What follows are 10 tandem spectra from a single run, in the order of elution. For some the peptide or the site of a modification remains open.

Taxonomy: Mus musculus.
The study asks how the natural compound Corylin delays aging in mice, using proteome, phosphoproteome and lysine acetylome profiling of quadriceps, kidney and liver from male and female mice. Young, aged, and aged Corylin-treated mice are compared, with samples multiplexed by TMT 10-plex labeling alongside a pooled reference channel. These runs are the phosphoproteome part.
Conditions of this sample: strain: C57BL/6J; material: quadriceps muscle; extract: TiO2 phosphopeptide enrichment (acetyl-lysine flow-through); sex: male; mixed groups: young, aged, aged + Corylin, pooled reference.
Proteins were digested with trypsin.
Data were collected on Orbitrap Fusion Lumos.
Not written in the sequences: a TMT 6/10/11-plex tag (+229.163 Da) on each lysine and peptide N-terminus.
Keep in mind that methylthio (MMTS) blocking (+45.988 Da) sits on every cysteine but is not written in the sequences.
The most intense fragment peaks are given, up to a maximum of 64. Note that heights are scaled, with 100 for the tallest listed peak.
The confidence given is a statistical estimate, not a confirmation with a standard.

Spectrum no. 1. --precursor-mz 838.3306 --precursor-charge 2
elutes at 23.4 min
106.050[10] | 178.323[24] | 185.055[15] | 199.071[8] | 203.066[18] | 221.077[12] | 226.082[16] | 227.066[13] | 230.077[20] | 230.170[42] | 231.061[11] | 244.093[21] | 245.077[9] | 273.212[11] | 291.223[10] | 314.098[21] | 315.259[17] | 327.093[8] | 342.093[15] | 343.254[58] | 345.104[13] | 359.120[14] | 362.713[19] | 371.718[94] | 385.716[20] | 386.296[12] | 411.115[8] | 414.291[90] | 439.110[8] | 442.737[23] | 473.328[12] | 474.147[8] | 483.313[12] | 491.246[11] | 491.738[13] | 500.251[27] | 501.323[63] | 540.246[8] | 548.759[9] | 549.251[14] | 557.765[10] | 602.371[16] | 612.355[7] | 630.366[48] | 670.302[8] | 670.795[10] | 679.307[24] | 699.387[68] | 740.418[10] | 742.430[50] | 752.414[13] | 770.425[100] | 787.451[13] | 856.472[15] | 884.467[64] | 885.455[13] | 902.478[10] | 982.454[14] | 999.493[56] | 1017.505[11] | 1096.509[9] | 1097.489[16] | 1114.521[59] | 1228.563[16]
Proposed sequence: LASES(ph)ANDDNEDS
Match probability: 99%
Other candidates: none in contention
Molecular formula: C59[13C]4H100N16[15N]O34P; Calculated mass: 1674.6461 Da; Intensity explained: 60%
Explained peaks:
106.050[10] y1 | 178.323[24] n/a | 185.055[15] n/a | 199.071[8] n/a | 203.066[18] y2-18 | 221.077[12] y2 | 226.082[16] internal-NE-18 | 227.066[13] internal-ED-18 | 230.077[20] internal-ND | 230.170[42] whole tag | 231.061[11] internal-DD | 244.093[21] internal-NE | 245.077[9] internal-ED | 273.212[11] n/a | 291.223[10] n/a | 314.098[21] n/a | 315.259[17] a1 | 327.093[8] n/a | 342.093[15] n/a | 343.254[58] b1 | 345.104[13] internal-NDD | 359.120[14] internal-DNE | 362.713[19] n/a | 371.718[94] n/a | 385.716[20] n/a | 386.296[12] a2 | 411.115[8] n/a | 414.291[90] b2 | 439.110[8] n/a | 442.737[23] n/a | 473.328[12] a3 | 474.147[8] internal-DDNE | 483.313[12] b3-18 | 491.246[11] n/a | 491.738[13] n/a | 500.251[27] n/a | 501.323[63] b3 | 540.246[8] n/a | 548.759[9] n/a | 549.251[14] n/a | 557.765[10] n/a | 602.371[16] a4 | 612.355[7] b4-18 | 630.366[48] b4 | 670.302[8] n/a | 670.795[10] n/a | 679.307[24] n/a | 699.387[68] b5-98 | 740.418[10] n/a | 742.430[50] n/a | 752.414[13] n/a | 770.425[100] b6-98 | 787.451[13] n/a | 856.472[15] n/a | 884.467[64] b7-98 | 885.455[13] n/a | 902.478[10] n/a | 982.454[14] n/a | 999.493[56] b8-98 | 1017.505[11] n/a | 1096.509[9] n/a | 1097.489[16] n/a | 1114.521[59] b9-98 | 1228.563[16] b10-98

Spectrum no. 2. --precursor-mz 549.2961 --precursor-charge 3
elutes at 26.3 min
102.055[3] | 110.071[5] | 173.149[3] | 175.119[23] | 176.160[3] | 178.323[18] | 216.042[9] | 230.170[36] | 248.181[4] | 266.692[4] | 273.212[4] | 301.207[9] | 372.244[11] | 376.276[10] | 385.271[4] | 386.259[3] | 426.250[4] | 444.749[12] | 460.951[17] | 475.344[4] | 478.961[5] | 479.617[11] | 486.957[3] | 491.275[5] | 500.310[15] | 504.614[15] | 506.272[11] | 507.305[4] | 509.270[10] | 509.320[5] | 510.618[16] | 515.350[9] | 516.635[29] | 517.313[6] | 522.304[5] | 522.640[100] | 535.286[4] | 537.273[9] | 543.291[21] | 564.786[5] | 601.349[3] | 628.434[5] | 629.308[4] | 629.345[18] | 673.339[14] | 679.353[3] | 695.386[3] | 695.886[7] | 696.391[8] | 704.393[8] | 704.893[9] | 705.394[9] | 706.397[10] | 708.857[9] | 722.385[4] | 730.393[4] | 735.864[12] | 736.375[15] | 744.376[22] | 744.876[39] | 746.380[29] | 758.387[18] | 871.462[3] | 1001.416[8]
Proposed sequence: AAQEEY(ph)IKR
Match probability: 99%
Other candidates: none in contention
Molecular formula: C64[13C]8H119N16[15N]2O23P; Calculated mass: 1644.8642 Da; Intensity explained: 36%
Explained peaks:
102.055[3] imm(E) | 110.071[5] n/a | 173.149[3] n/a | 175.119[23] y1 | 176.160[3] n/a | 178.323[18] n/a | 216.042[9] imm(Y(ph)) | 230.170[36] whole tag | 248.181[4] n/a | 266.692[4] y2^2+ | 273.212[4] a1 | 301.207[9] b1 | 372.244[11] b2 | 376.276[10] n/a | 385.271[4] n/a | 386.259[3] n/a | 426.250[4] n/a | 444.749[12] y4^2+ | 460.951[17] n/a | 475.344[4] n/a | 478.961[5] n/a | 479.617[11] n/a | 486.957[3] n/a | 491.275[5] n/a | 500.310[15] n/a | 504.614[15] n/a | 506.272[11] n/a | 507.305[4] n/a | 509.270[10] y5^2+ | 509.320[5] n/a | 510.618[16] n/a | 515.350[9] y2-17 | 516.635[29] precursor-98^3+ | 517.313[6] n/a | 522.304[5] n/a | 522.640[100] n/a | 535.286[4] n/a | 537.273[9] n/a | 543.291[21] precursor-18^3+ | 564.786[5] y6-18^2+ | 601.349[3] a4 | 628.434[5] y3-17 | 629.308[4] y7-17^2+ | 629.345[18] b4 | 673.339[14] y8^2+ | 679.353[3] n/a | 695.386[3] n/a | 695.886[7] n/a | 696.391[8] n/a | 704.393[8] n/a | 704.893[9] n/a | 705.394[9] n/a | 706.397[10] n/a | 708.857[9] n/a | 722.385[4] n/a | 730.393[4] a5 | 735.864[12] n/a | 736.375[15] n/a | 744.376[22] n/a | 744.876[39] n/a | 746.380[29] n/a | 758.387[18] b5 | 871.462[3] y4-17 | 1001.416[8] b6

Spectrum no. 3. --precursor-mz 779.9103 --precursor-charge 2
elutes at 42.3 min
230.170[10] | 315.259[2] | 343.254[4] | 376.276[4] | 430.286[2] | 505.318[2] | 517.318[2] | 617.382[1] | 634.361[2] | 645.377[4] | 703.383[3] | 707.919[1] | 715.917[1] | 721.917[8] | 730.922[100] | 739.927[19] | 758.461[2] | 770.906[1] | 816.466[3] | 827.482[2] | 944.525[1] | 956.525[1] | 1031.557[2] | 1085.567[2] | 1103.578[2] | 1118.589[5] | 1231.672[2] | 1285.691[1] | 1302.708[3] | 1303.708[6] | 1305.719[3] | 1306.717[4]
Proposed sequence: LSSQLS(ph)EEK
Match probability: 99%
Other candidates: none in contention
Molecular formula: C58[13C]8H114N13[15N]2O25P; Calculated mass: 1557.8057 Da; Intensity explained: 76%
Explained peaks:
230.170[10] whole tag | 315.259[2] a1 | 343.254[4] b1 | 376.276[4] y1 | 430.286[2] b2 | 505.318[2] y2 | 517.318[2] b3 | 617.382[1] a4 | 634.361[2] y3 | 645.377[4] b4 | 703.383[3] y4-98 | 707.919[1] n/a | 715.917[1] n/a | 721.917[8] n/a | 730.922[100] precursor-98^2+ | 739.927[19] n/a | 758.461[2] b5 | 770.906[1] precursor-18^2+ | 816.466[3] y5-98 | 827.482[2] b6-98 | 944.525[1] y6-98 | 956.525[1] b7-98 | 1031.557[2] y7-98 | 1085.567[2] b8-98 | 1103.578[2] n/a | 1118.589[5] y8-98 | 1231.672[2] n/a | 1285.691[1] n/a | 1302.708[3] n/a | 1303.708[6] n/a | 1305.719[3] n/a | 1306.717[4] n/a

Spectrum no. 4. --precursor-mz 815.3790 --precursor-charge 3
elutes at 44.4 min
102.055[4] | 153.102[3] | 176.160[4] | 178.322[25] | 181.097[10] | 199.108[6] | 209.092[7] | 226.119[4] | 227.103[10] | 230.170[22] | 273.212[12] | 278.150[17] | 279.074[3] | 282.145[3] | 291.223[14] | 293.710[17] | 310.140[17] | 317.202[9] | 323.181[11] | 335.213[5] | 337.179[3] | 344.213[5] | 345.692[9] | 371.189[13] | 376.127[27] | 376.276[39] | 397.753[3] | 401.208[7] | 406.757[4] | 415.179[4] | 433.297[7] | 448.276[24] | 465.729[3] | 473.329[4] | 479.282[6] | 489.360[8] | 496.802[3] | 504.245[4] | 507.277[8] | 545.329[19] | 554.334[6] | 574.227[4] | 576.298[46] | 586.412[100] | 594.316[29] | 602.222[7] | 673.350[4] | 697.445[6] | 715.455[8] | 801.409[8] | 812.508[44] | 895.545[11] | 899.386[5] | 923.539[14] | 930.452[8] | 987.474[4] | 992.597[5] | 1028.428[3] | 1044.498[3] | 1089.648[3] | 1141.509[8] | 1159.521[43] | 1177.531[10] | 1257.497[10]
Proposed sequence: GGYS(ph)PQEGGDPPT(ph)PEPLK
Match probability: 99%
Other candidates: none in contention
Molecular formula: C96[13C]8H162N22[15N]2O39P2; Calculated mass: 2443.1115 Da; Intensity explained: 73%
Explained peaks:
102.055[4] imm(E) | 153.102[3] n/a | 176.160[4] n/a | 178.322[25] n/a | 181.097[10] n/a | 199.108[6] internal-PE-28 | 209.092[7] internal-PE-18 | 226.119[4] internal-PQ | 227.103[10] internal-PE | 230.170[22] whole tag | 273.212[12] n/a | 278.150[17] n/a | 279.074[3] internal-PT(ph) | 282.145[3] n/a | 291.223[14] n/a | 293.710[17] y3^2+ | 310.140[17] internal-DPP | 317.202[9] n/a | 323.181[11] n/a | 335.213[5] n/a | 337.179[3] n/a | 344.213[5] b2 | 345.692[9] n/a | 371.189[13] n/a | 376.127[27] internal-PPT(ph) | 376.276[39] y1 | 397.753[3] y5-18^2+ | 401.208[7] n/a | 406.757[4] y5^2+ | 415.179[4] n/a | 433.297[7] n/a | 448.276[24] y6-98^2+ | 465.729[3] n/a | 473.329[4] n/a | 479.282[6] a3 | 489.360[8] y2 | 496.802[3] y7-98^2+ | 504.245[4] n/a | 507.277[8] b3 | 545.329[19] y8-98^2+ | 554.334[6] n/a | 574.227[4] n/a | 576.298[46] b4-98 | 586.412[100] y3 | 594.316[29] y8^2+ | 602.222[7] internal-PPT(ph)PE | 673.350[4] b5-98 | 697.445[6] y4-18 | 715.455[8] y4 | 801.409[8] b6-98 | 812.508[44] y5 | 895.545[11] y6-98 | 899.386[5] b6 | 923.539[14] n/a | 930.452[8] b7-98 | 987.474[4] b8-98 | 992.597[5] y7-98 | 1028.428[3] b7 | 1044.498[3] b9-98 | 1089.648[3] y8-98 | 1141.509[8] n/a | 1159.521[43] b10-98 | 1177.531[10] n/a | 1257.497[10] b10

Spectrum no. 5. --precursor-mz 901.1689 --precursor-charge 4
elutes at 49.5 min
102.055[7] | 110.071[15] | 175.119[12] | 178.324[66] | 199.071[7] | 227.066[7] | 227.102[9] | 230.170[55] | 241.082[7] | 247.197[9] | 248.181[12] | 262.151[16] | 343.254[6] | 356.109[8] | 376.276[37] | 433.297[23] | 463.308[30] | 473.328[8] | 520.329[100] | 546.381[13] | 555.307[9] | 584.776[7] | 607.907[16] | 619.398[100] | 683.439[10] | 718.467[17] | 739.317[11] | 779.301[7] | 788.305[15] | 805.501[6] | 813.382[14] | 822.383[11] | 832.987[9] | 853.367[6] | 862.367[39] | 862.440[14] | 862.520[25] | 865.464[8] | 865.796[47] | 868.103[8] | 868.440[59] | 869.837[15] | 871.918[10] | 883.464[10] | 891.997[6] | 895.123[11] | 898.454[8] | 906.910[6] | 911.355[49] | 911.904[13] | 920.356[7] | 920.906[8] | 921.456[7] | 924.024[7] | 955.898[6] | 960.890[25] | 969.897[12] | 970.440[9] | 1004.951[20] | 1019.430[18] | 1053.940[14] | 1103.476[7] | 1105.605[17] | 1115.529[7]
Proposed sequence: QS(ph)SRHS(ph)EASSEYTVVSVSDAGGEGSVVGSK
Match probability: 20%
Other candidates: QSS(ph)RHS(ph)EASSEYTVVSVSDAGGEGSVVGSK - 15%; QSSRHS(ph)EAS(ph)SEYTVVSVSDAGGEGSVVGSK - 10%; QS(ph)S(ph)RHSEASSEYTVVSVSDAGGEGSVVGSK - 10%; something unlisted - 45%
Positional isomers that this scan does not fully resolve.
Explained peaks, assuming the first:
102.055[7] imm(E) | 110.071[15] imm(H) | 175.119[12] n/a | 178.324[66] n/a | 199.071[7] n/a | 227.066[7] n/a | 227.102[9] n/a | 230.170[55] whole tag | 241.082[7] n/a | 247.197[9] n/a | 248.181[12] n/a | 262.151[16] n/a | 343.254[6] n/a | 356.109[8] n/a | 376.276[37] y1 | 433.297[23] n/a | 463.308[30] y2 | 473.328[8] n/a | 520.329[100] y3 | 546.381[13] n/a | 555.307[9] n/a | 584.776[7] n/a | 607.907[16] n/a | 619.398[100] y4 | 683.439[10] n/a | 718.467[17] y5 | 739.317[11] b11-98^2+ | 779.301[7] b11-18^2+ | 788.305[15] b11^2+ | 805.501[6] y6 | 813.382[14] n/a | 822.383[11] n/a | 832.987[9] n/a | 853.367[6] n/a | 862.367[39] n/a | 862.440[14] n/a | 862.520[25] y7 | 865.464[8] n/a | 865.796[47] n/a | 868.103[8] n/a | 868.440[59] n/a | 869.837[15] b12^2+ | 871.918[10] n/a | 883.464[10] n/a | 891.997[6] n/a | 895.123[11] n/a | 898.454[8] n/a | 906.910[6] n/a | 911.355[49] b13-18^2+ | 911.904[13] n/a | 920.356[7] b13^2+ | 920.906[8] b14-98^2+ | 921.456[7] n/a | 924.024[7] n/a | 955.898[6] n/a | 960.890[25] b14-18^2+ | 969.897[12] b14^2+ | 970.440[9] b15-98^2+ | 1004.951[20] n/a | 1019.430[18] b15^2+ | 1053.940[14] b16-18^2+ | 1103.476[7] b7-98 | 1105.605[17] y10 | 1115.529[7] n/a

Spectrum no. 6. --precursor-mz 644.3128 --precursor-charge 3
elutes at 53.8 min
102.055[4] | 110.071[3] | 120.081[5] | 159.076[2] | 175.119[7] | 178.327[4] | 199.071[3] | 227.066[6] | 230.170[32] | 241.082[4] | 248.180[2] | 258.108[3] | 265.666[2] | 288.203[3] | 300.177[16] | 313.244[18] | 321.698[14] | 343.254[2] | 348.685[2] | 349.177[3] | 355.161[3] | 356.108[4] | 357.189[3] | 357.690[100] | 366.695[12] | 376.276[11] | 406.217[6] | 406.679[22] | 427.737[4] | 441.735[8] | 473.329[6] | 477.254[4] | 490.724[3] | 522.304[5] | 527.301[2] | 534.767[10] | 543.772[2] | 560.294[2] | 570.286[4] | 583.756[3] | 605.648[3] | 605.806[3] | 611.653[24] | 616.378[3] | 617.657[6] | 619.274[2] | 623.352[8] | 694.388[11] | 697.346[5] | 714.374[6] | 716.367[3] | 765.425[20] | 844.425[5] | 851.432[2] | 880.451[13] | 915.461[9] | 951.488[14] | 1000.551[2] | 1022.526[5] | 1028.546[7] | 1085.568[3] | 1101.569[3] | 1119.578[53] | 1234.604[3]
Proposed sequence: RSGS(ph)DPAADAATSFLR
Match probability: 95%
Other candidates: RS(ph)GSDPAADAATSFLR - 5%
Positional isomers that this scan does not fully resolve.
Molecular formula: C75[13C]4H129N23[15N]O30P; Calculated mass: 1929.9149 Da; Intensity explained: 71%
Explained peaks, assuming the first:
102.055[4] n/a | 110.071[3] n/a | 120.081[5] imm(F) | 159.076[2] n/a | 175.119[7] y1 | 178.327[4] n/a | 199.071[3] n/a | 227.066[6] n/a | 230.170[32] whole tag | 241.082[4] n/a | 248.180[2] n/a | 258.108[3] internal-AAD | 265.666[2] b3^2+ | 288.203[3] y2 | 300.177[16] b4-98^2+ | 313.244[18] n/a | 321.698[14] n/a | 343.254[2] n/a | 348.685[2] n/a | 349.177[3] n/a | 355.161[3] internal-DPAA | 356.108[4] n/a | 357.189[3] n/a | 357.690[100] b5-98^2+ | 366.695[12] n/a | 376.276[11] n/a | 406.217[6] b6-98^2+ | 406.679[22] b5^2+ | 427.737[4] n/a | 441.735[8] b7-98^2+ | 473.329[6] n/a | 477.254[4] b8-98^2+ | 490.724[3] b7^2+ | 522.304[5] y4 | 527.301[2] n/a | 534.767[10] b9-98^2+ | 543.772[2] n/a | 560.294[2] y11^2+ | 570.286[4] b10-98^2+ | 583.756[3] b9^2+ | 605.648[3] n/a | 605.806[3] b11-98^2+ | 611.653[24] precursor-98^3+ | 616.378[3] n/a | 617.657[6] n/a | 619.274[2] b10^2+ | 623.352[8] y5 | 694.388[11] y6 | 697.346[5] n/a | 714.374[6] b5-98 | 716.367[3] n/a | 765.425[20] y7 | 844.425[5] n/a | 851.432[2] n/a | 880.451[13] y8 | 915.461[9] n/a | 951.488[14] y9 | 1000.551[2] n/a | 1022.526[5] y10 | 1028.546[7] n/a | 1085.568[3] n/a | 1101.569[3] y11-18 | 1119.578[53] y11 | 1234.604[3] y12

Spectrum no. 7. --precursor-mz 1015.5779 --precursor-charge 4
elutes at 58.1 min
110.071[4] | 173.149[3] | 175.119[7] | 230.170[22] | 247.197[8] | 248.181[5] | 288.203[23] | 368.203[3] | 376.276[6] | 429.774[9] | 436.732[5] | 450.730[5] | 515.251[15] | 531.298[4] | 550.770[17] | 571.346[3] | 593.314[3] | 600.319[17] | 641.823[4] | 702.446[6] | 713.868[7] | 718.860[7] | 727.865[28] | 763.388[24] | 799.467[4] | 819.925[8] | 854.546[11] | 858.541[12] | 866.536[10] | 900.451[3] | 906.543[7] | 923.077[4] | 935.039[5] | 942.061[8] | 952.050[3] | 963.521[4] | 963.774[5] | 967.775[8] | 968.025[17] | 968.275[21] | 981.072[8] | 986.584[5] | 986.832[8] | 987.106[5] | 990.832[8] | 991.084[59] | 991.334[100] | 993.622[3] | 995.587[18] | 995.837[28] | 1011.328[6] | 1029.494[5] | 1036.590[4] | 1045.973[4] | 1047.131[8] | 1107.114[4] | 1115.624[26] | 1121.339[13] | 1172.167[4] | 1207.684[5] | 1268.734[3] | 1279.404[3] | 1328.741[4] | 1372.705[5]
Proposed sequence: TAES(ph)PEAKKQEPIAPESISSKPVIVTGLR
Match probability: 90%
Other candidates: none in contention
Molecular formula: C166[13C]16H309N40[15N]4O56P; Calculated mass: 4058.2840 Da; Intensity explained: 42%
Explained peaks:
110.071[4] n/a | 173.149[3] n/a | 175.119[7] y1 | 230.170[22] whole tag | 247.197[8] n/a | 248.181[5] n/a | 288.203[23] y2 | 368.203[3] n/a | 376.276[6] n/a | 429.774[9] n/a | 436.732[5] n/a | 450.730[5] n/a | 515.251[15] n/a | 531.298[4] b3 | 550.770[17] n/a | 571.346[3] n/a | 593.314[3] n/a | 600.319[17] b4-98 | 641.823[4] n/a | 702.446[6] n/a | 713.868[7] n/a | 718.860[7] n/a | 727.865[28] n/a | 763.388[24] n/a | 799.467[4] n/a | 819.925[8] n/a | 854.546[11] y8 | 858.541[12] n/a | 866.536[10] n/a | 900.451[3] n/a | 906.543[7] y15^2+ | 923.077[4] n/a | 935.039[5] b11-98^2+ | 942.061[8] y16^2+ | 952.050[3] n/a | 963.521[4] n/a | 963.774[5] n/a | 967.775[8] n/a | 968.025[17] n/a | 968.275[21] n/a | 981.072[8] n/a | 986.584[5] n/a | 986.832[8] n/a | 987.106[5] n/a | 990.832[8] n/a | 991.084[59] precursor-98^4+ | 991.334[100] precursor-98^4+ M+1 | 993.622[3] n/a | 995.587[18] n/a | 995.837[28] n/a | 1011.328[6] precursor-17^4+ | 1029.494[5] n/a | 1036.590[4] n/a | 1045.973[4] y23^3+ | 1047.131[8] y18^2+ | 1107.114[4] n/a | 1115.624[26] n/a | 1121.339[13] y25^3+ | 1172.167[4] n/a | 1207.684[5] n/a | 1268.734[3] n/a | 1279.404[3] n/a | 1328.741[4] n/a | 1372.705[5] n/a

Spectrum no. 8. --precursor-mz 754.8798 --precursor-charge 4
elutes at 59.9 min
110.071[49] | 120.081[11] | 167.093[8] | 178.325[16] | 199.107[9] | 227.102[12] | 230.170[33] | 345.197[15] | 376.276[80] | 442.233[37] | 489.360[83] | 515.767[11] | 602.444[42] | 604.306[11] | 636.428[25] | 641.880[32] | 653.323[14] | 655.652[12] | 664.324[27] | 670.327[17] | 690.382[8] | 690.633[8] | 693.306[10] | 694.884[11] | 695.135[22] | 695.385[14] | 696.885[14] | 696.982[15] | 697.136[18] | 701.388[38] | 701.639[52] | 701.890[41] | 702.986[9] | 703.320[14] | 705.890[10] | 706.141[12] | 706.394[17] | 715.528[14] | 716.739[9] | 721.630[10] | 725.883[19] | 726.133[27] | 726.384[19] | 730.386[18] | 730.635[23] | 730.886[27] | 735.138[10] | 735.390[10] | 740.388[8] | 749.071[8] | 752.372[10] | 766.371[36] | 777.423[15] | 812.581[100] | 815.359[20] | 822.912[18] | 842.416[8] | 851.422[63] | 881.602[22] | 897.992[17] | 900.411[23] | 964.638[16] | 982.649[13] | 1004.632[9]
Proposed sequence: DQQRGS(ph)FSSTPELGHTS(ph)PLLLK
Match probability: 95%
Other candidates: none in contention
Molecular formula: C120[13C]8H210N32[15N]2O45P2; Calculated mass: 3015.4874 Da; Intensity explained: 55%
Explained peaks:
110.071[49] imm(H) | 120.081[11] imm(F) | 167.093[8] n/a | 178.325[16] n/a | 199.107[9] internal-TP | 227.102[12] internal-PE | 230.170[33] whole tag | 345.197[15] b1 | 376.276[80] y1 | 442.233[37] b6-98^2+ | 489.360[83] y2 | 515.767[11] b7-98^2+ | 602.444[42] y3 | 604.306[11] n/a | 636.428[25] n/a | 641.880[32] n/a | 653.323[14] b10-98^2+ | 655.652[12] n/a | 664.324[27] n/a | 670.327[17] n/a | 690.382[8] n/a | 690.633[8] n/a | 693.306[10] b10-18^2+ | 694.884[11] n/a | 695.135[22] n/a | 695.385[14] n/a | 696.885[14] n/a | 696.982[15] n/a | 697.136[18] n/a | 701.388[38] n/a | 701.639[52] n/a | 701.890[41] n/a | 702.986[9] n/a | 703.320[14] n/a | 705.890[10] n/a | 706.141[12] n/a | 706.394[17] n/a | 715.528[14] y4 | 716.739[9] n/a | 721.630[10] n/a | 725.883[19] n/a | 726.133[27] n/a | 726.384[19] n/a | 730.386[18] precursor-98^4+ | 730.635[23] precursor-98^4+ M+1 | 730.886[27] precursor-98^4+ M+2 | 735.138[10] n/a | 735.390[10] n/a | 740.388[8] b4-17 | 749.071[8] n/a | 752.372[10] n/a | 766.371[36] b12-98^2+ | 777.423[15] n/a | 812.581[100] y5 | 815.359[20] b12^2+ | 822.912[18] b13-98^2+ | 842.416[8] n/a | 851.422[63] b14-98^2+ | 881.602[22] y6-98 | 897.992[17] n/a | 900.411[23] b14^2+ | 964.638[16] n/a | 982.649[13] y7-98 | 1004.632[9] n/a

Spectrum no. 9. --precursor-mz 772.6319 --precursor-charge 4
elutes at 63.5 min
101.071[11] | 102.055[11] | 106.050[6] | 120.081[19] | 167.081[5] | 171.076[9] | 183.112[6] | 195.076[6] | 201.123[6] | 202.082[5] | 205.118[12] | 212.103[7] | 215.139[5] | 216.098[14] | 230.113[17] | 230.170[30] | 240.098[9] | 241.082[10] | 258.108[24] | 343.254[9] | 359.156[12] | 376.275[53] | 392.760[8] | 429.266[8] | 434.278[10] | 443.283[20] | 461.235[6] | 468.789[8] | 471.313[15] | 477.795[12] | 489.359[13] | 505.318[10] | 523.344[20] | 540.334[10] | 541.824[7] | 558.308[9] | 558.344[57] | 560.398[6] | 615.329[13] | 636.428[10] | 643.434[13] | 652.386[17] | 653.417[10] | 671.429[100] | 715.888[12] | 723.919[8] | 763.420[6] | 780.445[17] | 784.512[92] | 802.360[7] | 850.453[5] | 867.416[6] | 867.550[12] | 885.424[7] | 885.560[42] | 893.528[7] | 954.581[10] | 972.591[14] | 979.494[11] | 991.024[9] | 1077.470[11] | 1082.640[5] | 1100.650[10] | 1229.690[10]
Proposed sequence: LQSLLTSQENSSTTS(ph)PARNSLTQEVS
Match probability: 35%
Other candidates: LQSLLTSQENSSTTSPARNS(ph)LTQEVS - 25%; LQSLLTSQENSSTTSPARNSLT(ph)QEVS - 20%; something unlisted - 20%
Positional isomers that this scan does not fully resolve.
Explained peaks, assuming the first:
101.071[11] imm(Q) | 102.055[11] imm(E) | 106.050[6] y1 | 120.081[19] n/a | 167.081[5] n/a | 171.076[9] n/a | 183.112[6] internal-SL-18 | 195.076[6] n/a | 201.123[6] internal-SL | 202.082[5] internal-NS | 205.118[12] y2 | 212.103[7] internal-TQ-18 | 215.139[5] internal-LT | 216.098[14] internal-QS | 230.113[17] internal-TQ | 230.170[30] whole tag | 240.098[9] internal-QE-18 | 241.082[10] n/a | 258.108[24] internal-QE | 343.254[9] b1 | 359.156[12] internal-TQE | 376.275[53] n/a | 392.760[8] n/a | 429.266[8] n/a | 434.278[10] n/a | 443.283[20] n/a | 461.235[6] n/a | 468.789[8] n/a | 471.313[15] b2 | 477.795[12] n/a | 489.359[13] n/a | 505.318[10] n/a | 523.344[20] n/a | 540.334[10] b3-18 | 541.824[7] n/a | 558.308[9] n/a | 558.344[57] b3 | 560.398[6] n/a | 615.329[13] n/a | 636.428[10] n/a | 643.434[13] a4 | 652.386[17] n/a | 653.417[10] b4-18 | 671.429[100] b4 | 715.888[12] n/a | 723.919[8] n/a | 763.420[6] n/a | 780.445[17] n/a | 784.512[92] b5 | 802.360[7] n/a | 850.453[5] n/a | 867.416[6] n/a | 867.550[12] b6-18 | 885.424[7] n/a | 885.560[42] b6 | 893.528[7] n/a | 954.581[10] b7-18 | 972.591[14] b7 | 979.494[11] n/a | 991.024[9] n/a | 1077.470[11] n/a | 1082.640[5] b8-18 | 1100.650[10] b8 | 1229.690[10] b9

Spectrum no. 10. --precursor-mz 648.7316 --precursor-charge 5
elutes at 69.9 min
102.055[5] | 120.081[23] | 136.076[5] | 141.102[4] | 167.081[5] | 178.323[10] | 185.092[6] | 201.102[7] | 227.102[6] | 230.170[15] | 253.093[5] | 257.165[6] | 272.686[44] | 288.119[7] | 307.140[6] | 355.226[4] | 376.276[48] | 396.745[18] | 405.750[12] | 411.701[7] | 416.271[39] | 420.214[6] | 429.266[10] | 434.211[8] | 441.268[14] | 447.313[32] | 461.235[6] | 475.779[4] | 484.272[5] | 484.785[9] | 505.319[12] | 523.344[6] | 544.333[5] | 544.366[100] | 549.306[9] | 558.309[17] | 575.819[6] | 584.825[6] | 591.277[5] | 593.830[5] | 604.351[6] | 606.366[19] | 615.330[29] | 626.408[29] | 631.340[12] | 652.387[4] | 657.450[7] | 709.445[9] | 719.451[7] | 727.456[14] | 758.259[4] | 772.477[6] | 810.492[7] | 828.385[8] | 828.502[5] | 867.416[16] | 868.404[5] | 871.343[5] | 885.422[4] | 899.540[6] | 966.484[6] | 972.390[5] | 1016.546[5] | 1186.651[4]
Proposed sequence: SVPLTTAS(ph)EAVEVTLSDSGGQEDLPAK
Match probability: 30%
Other candidates: SVPLTTASEAVEVTLS(ph)DSGGQEDLPAK - 20%; SVPLTTASEAVEVTLSDS(ph)GGQEDLPAK - 20%; SVPLTTASEAVEVT(ph)LSDSGGQEDLPAK - 15%; something unlisted - 15%
Positional isomers that this scan does not fully resolve.
Explained peaks, assuming the first:
102.055[5] imm(E) | 120.081[23] n/a | 136.076[5] n/a | 141.102[4] n/a | 167.081[5] n/a | 178.323[10] n/a | 185.092[6] n/a | 201.102[7] n/a | 227.102[6] n/a | 230.170[15] whole tag | 253.093[5] n/a | 257.165[6] n/a | 272.686[44] y3^2+ | 288.119[7] n/a | 307.140[6] n/a | 355.226[4] n/a | 376.276[48] y1 | 396.745[18] n/a | 405.750[12] n/a | 411.701[7] n/a | 416.271[39] b2 | 420.214[6] n/a | 429.266[10] n/a | 434.211[8] n/a | 441.268[14] n/a | 447.313[32] y2 | 461.235[6] n/a | 475.779[4] n/a | 484.272[5] n/a | 484.785[9] n/a | 505.319[12] n/a | 523.344[6] n/a | 544.333[5] n/a | 544.366[100] y3 | 549.306[9] n/a | 558.309[17] n/a | 575.819[6] n/a | 584.825[6] n/a | 591.277[5] n/a | 593.830[5] n/a | 604.351[6] n/a | 606.366[19] n/a | 615.330[29] n/a | 626.408[29] b4 | 631.340[12] n/a | 652.387[4] n/a | 657.450[7] y4 | 709.445[9] b5-18 | 719.451[7] n/a | 727.456[14] b5 | 758.259[4] n/a | 772.477[6] y5 | 810.492[7] b6-18 | 828.385[8] n/a | 828.502[5] b6 | 867.416[16] n/a | 868.404[5] n/a | 871.343[5] n/a | 885.422[4] n/a | 899.540[6] b7 | 966.484[6] n/a | 972.390[5] n/a | 1016.546[5] n/a | 1186.651[4] n/a